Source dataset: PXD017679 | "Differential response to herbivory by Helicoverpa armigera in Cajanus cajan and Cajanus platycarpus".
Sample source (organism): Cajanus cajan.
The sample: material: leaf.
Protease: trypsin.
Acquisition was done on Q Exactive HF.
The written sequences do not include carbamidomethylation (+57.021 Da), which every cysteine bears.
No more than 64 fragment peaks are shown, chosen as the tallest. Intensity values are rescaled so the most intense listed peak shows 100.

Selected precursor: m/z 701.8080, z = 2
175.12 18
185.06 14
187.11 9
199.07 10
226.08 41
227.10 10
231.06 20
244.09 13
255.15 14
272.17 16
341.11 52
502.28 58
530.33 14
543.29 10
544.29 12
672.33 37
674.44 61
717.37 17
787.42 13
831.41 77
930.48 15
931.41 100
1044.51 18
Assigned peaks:
mz,ion
175.12,y1
272.17,y2
543.29,y5
672.33,y6
931.41,y9
244.09,b2
255.15,y2-NH3
226.08,b2-H2O
341.11,b3-H2O
Putative peptide: ENDLGSDEEAAPR
Posterior probability: 0.99
PTMs: none
Elemental formula: C55H87N17O26
Precursor mass error: +0.4 ppm
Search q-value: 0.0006
Taxon: Cajanus cajan
Observed mass: 1401.601 Da